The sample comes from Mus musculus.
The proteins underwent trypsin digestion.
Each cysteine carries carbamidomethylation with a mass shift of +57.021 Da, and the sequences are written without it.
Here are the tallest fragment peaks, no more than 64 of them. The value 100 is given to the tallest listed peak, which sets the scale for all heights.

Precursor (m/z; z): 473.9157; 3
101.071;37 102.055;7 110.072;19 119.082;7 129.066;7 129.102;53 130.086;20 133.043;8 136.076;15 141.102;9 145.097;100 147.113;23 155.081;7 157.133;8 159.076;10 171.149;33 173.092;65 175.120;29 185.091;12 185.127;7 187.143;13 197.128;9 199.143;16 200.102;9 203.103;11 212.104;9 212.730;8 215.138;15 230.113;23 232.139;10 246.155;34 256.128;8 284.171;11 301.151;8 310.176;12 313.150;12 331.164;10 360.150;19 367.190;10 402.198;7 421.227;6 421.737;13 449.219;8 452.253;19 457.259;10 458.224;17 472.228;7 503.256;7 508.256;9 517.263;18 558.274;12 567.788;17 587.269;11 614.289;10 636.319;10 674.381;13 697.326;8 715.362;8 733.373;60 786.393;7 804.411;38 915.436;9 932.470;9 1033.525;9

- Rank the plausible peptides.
  TAITTQAPNTHHK [99%]

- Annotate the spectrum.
  147.11 is y(1) | 284.17 is y(2) | 421.23 is y(3) | 636.32 is y(5) | 733.37 is y(6) | 367.19 is y(6)²⁺ | 804.41 is y(7) | 932.47 is y(8) | 1033.53 is y(9) | 517.26 is y(9)²⁺ | 567.79 is y(10)²⁺ | 173.09 is b(2) | 129.10 is y(1)-H2O | 130.09 is y(1)-NH3 | 715.36 is y(6)-H2O | 786.39 is y(7)-H2O | 915.44 is y(8)-NH3 | 458.22 is y(8)-NH3²⁺ | 508.26 is y(9)-H2O²⁺ | 155.08 is b(2)-H2O | 145.10 is a(2) | 157.13 is int(AI-CO) | 185.09 is int(TT-H2O) | 185.13 is int(AI) | 187.14 is int(IT-CO) | 197.13 is int(IT-H2O) | 200.10 is int(QA) | 203.10 is int(TT) | 212.10 is int(PN) | 215.14 is int(IT) | 230.11 is int(TQ) | 301.15 is int(TQA) | 313.15 is int(PNT) | 331.16 is int(TTQ) | 402.20 is int(TTQA) | 587.27 is int(PNTHH) | 101.07 is immonium Q | 110.07 is immonium H